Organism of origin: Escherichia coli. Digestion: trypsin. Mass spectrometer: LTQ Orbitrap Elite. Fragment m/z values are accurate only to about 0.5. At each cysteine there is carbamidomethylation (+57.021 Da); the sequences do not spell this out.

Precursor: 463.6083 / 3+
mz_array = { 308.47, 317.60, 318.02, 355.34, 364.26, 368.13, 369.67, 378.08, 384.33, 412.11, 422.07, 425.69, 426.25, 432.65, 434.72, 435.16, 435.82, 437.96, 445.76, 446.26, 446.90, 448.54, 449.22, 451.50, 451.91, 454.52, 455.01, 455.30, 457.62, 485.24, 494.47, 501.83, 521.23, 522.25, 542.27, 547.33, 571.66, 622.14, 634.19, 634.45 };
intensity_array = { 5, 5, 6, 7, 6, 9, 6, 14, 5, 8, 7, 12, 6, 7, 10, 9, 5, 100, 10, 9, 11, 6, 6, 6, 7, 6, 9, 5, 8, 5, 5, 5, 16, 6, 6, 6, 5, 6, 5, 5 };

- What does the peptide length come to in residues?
  Residues: 13.

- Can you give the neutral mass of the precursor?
  With 1.00728 as the proton mass, (m/z − 1.00728) × 3 = 1387.803 Da.

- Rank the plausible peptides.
  VRGLDITITTTAK, very high, 99%

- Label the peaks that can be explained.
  {"y5": 521.23, "b7++": 378.08, "b8++": 434.72, "y7++": 368.13, "y5 isotope": 522.25, "b4": 426.25, "y6": 634.45}

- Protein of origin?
  Large ribosomal subunit protein uL5 (rplE, P62401), residues 149 to 161.

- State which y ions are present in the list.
  y5, y6 and y7.